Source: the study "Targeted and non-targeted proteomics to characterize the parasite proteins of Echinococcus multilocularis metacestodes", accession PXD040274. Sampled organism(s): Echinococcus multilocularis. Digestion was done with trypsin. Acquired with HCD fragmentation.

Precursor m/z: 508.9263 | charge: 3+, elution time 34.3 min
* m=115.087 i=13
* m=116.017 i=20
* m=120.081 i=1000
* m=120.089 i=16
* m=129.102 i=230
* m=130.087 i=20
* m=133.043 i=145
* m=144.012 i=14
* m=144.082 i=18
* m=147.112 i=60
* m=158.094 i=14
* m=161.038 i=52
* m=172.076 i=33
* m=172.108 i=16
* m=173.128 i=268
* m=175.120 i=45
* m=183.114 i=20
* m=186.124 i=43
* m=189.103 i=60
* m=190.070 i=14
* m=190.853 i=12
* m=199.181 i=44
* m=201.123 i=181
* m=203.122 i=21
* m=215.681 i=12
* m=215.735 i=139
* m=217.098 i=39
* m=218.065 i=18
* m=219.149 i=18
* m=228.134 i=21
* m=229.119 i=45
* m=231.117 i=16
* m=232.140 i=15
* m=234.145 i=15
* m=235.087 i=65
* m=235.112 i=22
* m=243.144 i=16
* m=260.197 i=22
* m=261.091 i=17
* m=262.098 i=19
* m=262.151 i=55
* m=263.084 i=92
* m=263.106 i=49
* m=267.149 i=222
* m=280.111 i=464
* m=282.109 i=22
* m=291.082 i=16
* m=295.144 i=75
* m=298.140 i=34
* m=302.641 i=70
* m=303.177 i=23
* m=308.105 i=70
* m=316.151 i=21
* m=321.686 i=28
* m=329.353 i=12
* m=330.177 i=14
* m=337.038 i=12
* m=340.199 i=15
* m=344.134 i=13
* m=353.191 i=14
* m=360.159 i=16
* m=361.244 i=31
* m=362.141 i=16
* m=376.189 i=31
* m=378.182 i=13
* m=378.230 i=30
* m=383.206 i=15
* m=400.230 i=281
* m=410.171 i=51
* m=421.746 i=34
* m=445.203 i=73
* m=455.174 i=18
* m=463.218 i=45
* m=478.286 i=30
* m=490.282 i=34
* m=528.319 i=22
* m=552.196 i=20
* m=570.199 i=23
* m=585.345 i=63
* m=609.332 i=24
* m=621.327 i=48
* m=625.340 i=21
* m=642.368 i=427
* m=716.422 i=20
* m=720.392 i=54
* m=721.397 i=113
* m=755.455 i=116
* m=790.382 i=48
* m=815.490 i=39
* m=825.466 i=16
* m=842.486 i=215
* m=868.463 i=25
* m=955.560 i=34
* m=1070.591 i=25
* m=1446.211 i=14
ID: C[Carbamidomethyl]FFDISIGGKPAGR (confident, 99%)
Chemical formula: C68H105N19O19S
Calculated mass: 1523.7555 Da
Error: +1.0 ppm
Explained intensity: 64%
Backbone bonds with an ion: 12 of 13
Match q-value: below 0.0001
Order taken from the database: C1-F2
Fragment matches: 120.081 (immonium F), 133.043 (a1), 158.094 (y1-NH3), 173.128 (int. IS-CO), 175.120 (y1), 183.114 (int. IS-H2O), 186.124 (int. GK), 201.123 (int. IS), 228.134 (int. IGG), 229.119 (int. DI), 232.140 (y2), 243.144 (int. GGK), 280.111 (a2), 298.140 (int. DIS-H2O), 303.177 (y3), 308.105 (b2), 316.151 (int. DIS), 321.686 (y7^2), 340.199 (int. GGKP), 378.230 (y8^2), 383.206 (y4-NH3), 400.230 (y4), 410.171 (int. FFD), 421.746 (y9^2), 455.174 (b3), 463.218 (int. FDIS), 478.286 (y10^2), 528.319 (y5), 552.196 (b4-H2O), 570.199 (b4), 585.345 (y6), 609.332 (y12^2), 625.340 (y7-NH3), 642.368 (y7), 755.455 (y8), 825.466 (y9-NH3), 842.486 (y9), 955.560 (y10), 1070.591 (y11)
Apparently also in the isolation window: FFVMETLK, charge 2, m/z 507.77; its peaks: 147.112 (y1), 260.197 (y2), 295.144 (b2), 361.244 (y3), 490.282 (y4), 621.327 (y5), 720.392 (y6)